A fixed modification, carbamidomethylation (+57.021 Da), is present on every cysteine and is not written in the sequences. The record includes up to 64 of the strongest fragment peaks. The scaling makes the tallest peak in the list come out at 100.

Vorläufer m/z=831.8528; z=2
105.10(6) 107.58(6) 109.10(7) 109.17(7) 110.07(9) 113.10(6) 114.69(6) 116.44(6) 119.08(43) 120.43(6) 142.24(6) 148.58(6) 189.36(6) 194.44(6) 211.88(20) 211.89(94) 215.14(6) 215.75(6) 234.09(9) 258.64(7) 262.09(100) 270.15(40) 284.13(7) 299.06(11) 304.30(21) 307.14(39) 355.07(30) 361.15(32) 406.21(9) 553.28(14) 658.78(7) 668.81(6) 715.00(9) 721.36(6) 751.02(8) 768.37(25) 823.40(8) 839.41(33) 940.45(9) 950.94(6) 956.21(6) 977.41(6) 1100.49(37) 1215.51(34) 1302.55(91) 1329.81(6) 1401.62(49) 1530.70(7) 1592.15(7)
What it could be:
#1 TCVSN[+0.9840]CTASQFVCK [confident, 99%]
Elemental formula: C66H107N19O25S3 | Error: +3.8 ppm | Intensity explained: 52% | Taxon: Homo sapiens
Matched peaks: 234.09: a2, 262.09: b2, 307.14: y2, 361.15: b3, 406.21: y3, 553.28: y4, 768.37: y6, 839.41: y7, 940.45: y8, 1100.49: y9, 1215.51: y10, 1302.55: y11, 1401.62: y12

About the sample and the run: The sample was taken from Homo sapiens. The peptides result from digestion with trypsin. MS2 fragmentation method: HCD.